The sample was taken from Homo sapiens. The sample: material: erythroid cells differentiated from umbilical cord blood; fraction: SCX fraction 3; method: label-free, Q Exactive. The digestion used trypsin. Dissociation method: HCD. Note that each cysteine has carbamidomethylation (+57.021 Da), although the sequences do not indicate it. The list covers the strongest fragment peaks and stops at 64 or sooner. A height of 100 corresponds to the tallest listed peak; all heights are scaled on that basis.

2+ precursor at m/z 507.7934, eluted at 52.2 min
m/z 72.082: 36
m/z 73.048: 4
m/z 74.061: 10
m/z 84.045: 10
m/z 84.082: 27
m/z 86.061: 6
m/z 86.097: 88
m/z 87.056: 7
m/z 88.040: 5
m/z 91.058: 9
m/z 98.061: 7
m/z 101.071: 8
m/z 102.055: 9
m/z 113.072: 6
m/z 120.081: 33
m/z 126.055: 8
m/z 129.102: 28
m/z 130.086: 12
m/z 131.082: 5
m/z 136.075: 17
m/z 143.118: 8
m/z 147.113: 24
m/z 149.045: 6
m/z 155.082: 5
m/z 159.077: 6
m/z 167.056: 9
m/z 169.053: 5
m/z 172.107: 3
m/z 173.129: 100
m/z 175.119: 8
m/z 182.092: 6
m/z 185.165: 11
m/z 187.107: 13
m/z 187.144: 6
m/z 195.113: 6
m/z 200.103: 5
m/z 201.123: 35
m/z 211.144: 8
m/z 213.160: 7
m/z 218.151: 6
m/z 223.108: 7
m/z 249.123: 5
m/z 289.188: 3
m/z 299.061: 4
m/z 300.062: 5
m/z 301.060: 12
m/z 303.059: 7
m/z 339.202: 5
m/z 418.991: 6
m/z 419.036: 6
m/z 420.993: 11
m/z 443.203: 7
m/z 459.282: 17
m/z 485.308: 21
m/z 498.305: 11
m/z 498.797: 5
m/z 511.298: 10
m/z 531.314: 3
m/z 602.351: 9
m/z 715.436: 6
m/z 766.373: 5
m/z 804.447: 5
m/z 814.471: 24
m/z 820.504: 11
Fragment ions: 72.082 immonium V, 84.045 immonium E-H2O, 84.082 immonium K-NH3, 86.097 immonium L/I, 102.055 a1, 129.102 y1-H2O, 130.086 y1-NH3, 147.113 y1, 201.123 y2-NH3, 218.151 y2, 289.188 y3, 531.314 y5, 602.351 y6, 715.436 y7
ID: Q(+0.98)AVLAELAAK
Chance of being right: 45%
Other possibilities: QAVLAELAAK as its M+1 isotope (prob. 40%)
The extra dalton could be deamidation or an isotope peak.
Protein: Alanine aminotransferase 1 (GPT, P24298)
Protein positions: 380-389
Organism: Homo sapiens
Observed mass: 1013.572 Da